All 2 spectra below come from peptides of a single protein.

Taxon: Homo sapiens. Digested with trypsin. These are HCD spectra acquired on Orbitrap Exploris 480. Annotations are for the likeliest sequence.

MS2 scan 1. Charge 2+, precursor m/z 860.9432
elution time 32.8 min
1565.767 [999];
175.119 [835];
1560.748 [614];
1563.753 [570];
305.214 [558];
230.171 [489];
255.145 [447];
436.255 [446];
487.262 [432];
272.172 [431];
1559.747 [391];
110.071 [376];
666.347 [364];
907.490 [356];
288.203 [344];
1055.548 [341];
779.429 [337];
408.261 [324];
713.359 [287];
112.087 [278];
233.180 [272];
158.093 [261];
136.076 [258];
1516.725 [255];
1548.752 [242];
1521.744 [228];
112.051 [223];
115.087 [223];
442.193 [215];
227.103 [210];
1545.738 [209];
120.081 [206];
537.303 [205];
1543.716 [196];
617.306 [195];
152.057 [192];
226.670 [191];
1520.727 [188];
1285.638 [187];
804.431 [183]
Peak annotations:
175.12  y1
272.17  y2
487.26  y4
713.36  y6
1055.55  y9
1285.64  y11
436.26  b1
537.30  b2
666.35  b3
779.43  b4
907.49  b5
158.09  y1-NH3
255.15  y2-NH3
408.26  a1
442.19  int(TPEN)
112.09  Imm-R-NH3
305.21  whole tag
Rank 1: [TMTpro]-MTEIQTPENTPR [0.99]

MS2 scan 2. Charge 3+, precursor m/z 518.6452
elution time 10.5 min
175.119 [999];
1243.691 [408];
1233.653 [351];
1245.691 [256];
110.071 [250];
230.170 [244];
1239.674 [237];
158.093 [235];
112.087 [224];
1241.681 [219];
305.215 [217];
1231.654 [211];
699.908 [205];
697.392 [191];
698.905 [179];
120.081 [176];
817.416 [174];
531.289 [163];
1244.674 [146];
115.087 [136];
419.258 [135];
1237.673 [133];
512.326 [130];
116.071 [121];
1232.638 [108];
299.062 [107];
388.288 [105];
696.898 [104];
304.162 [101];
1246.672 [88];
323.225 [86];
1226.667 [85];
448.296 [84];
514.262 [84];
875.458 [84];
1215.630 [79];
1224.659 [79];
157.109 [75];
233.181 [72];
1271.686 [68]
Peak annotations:
175.12  y1
531.29  y5
817.42  y8
448.30  b3++
512.33  b4++
157.11  y1-H2O
158.09  y1-NH3
514.26  y5-NH3
112.09  Imm-R-NH3
305.22  whole tag
Rank 1: [TMTpro]-K[TMTpro]GTQPSTAR [0.99]

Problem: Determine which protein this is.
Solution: Structural maintenance of chromosomes protein 4 (SMC4, Q9NTJ3).

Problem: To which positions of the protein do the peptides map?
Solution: KGTQPSTAR (4-12), MTEIQTPENTPR (681-692).

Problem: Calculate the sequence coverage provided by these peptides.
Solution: 21 of the 1288 residues, or 2%.